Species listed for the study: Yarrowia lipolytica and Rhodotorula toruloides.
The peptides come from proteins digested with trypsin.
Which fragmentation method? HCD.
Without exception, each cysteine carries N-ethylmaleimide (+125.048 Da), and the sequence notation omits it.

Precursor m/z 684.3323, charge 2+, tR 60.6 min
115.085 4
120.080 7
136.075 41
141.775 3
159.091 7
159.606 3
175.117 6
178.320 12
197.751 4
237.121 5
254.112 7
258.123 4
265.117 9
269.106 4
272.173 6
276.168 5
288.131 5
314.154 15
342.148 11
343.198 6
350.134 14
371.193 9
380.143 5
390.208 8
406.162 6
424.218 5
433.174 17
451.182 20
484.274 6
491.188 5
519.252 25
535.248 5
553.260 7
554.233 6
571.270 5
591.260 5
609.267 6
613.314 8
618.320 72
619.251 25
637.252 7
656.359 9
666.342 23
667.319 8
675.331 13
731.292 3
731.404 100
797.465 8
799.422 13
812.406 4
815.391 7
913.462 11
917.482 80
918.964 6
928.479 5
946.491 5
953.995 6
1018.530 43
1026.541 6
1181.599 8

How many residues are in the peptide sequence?
Residues: 11.

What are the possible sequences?
ADYTWIVENTR
Confidence: 99%

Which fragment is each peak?
175.12 y1 | 276.17 y2 | 390.21 y3 | 519.25 y4 | 618.32 y5 | 731.40 y6 | 917.48 y7 | 1018.53 y8 | 1181.60 y9 | 350.13 b3 | 451.18 b4 | 433.17 b4-H2O | 619.25 b5-H2O | 675.33 p-H2O 2+ | 237.12 int YT-CO | 265.12 int YT | 380.14 int DYT | 136.08 immonium Y | 159.09 immonium W

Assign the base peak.
The peak at m/z 731.404 comes from y6, that is, the last 6 residues (IVENTR), charge 1+.

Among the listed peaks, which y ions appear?
y1, y2, y3, y4, y5, y6, y7, y8 and y9.